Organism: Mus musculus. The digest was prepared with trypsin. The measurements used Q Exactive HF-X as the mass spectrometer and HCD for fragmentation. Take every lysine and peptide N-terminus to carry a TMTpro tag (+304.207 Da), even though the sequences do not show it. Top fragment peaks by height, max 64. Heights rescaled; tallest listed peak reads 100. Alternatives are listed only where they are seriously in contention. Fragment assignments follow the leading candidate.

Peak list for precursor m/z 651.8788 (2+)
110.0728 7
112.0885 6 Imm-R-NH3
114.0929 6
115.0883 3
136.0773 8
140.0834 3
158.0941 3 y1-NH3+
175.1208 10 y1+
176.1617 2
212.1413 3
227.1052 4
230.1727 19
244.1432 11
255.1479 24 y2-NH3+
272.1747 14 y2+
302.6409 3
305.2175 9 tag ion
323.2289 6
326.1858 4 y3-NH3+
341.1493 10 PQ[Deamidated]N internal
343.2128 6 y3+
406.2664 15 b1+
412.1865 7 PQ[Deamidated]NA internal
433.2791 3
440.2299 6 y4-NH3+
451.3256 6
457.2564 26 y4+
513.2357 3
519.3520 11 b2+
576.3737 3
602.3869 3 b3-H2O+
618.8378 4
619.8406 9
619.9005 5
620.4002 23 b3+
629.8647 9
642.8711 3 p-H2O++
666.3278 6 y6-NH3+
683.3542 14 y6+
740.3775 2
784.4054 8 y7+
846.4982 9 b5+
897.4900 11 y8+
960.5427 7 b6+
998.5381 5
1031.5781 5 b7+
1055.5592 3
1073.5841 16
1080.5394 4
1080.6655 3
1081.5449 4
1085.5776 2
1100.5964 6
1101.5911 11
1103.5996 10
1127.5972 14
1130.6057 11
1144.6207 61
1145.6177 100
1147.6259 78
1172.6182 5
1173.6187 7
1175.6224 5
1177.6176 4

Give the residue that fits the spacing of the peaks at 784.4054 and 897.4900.
Peak-to-peak difference 113.0846; matches leucine or isoleucine (L/I), residue mass 113.0841.

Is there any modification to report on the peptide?
Yes, record deamidation on Q5.

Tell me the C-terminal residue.
Arginine, symbol R.

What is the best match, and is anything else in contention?
TITPQ[Deamidated]NAPR
P(correct): 98%
Runners-up: none in contention